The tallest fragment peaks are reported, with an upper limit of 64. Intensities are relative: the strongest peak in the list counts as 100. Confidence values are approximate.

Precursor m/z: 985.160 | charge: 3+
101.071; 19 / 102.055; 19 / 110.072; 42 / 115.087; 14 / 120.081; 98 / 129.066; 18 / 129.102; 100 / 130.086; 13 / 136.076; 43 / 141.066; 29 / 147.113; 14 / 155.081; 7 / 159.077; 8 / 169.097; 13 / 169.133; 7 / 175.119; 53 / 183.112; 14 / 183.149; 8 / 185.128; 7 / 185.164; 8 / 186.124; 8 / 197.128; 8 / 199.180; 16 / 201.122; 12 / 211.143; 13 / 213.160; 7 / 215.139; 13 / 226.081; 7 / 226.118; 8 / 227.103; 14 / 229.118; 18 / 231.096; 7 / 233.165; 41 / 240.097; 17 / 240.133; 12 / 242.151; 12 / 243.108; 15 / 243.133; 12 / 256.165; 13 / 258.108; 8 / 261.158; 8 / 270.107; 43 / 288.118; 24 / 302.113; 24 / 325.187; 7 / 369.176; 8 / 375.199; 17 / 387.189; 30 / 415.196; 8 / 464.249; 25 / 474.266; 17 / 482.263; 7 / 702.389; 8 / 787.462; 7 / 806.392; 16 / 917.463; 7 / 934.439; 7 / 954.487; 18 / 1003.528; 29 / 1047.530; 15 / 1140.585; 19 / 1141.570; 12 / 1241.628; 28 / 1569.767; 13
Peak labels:
E immonium: 102.055
H immonium: 110.072
b2-H2O: 141.066
b2: 159.077
y1: 175.119
internal GPA: 226.118
b3-H2O: 270.107
b3: 288.118
b4-H2O: 369.176
y3: 375.199
b4: 387.189
y4: 474.266
b5-H2O: 482.263
y7: 787.462
y17-NH3++: 917.463
y18++: 954.487
y9: 1003.528
y10: 1140.585
y11: 1241.628
y14: 1569.767
Peptide: GTEVILAC(+57.02)N(+0.98)SGPALNDVTHSESLIVAER (55%); alternatively GTEVILAC(+57.02)NSGPALNDVTHSESLIVAER isolated at M+1 (35%)
Protein: 4'-phosphopantetheine phosphatase (PANK4, Q9NVE7)
Observed mass: 2952.458 Da

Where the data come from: Material from Homo sapiens was analysed. The sample: material: primary fibroblasts; treatment: interleukin 1-beta; extract: cytoplasmic fraction; method: Q Exactive, data-dependent, label-free. The proteins had been digested by trypsin. Acquired with HCD fragmentation.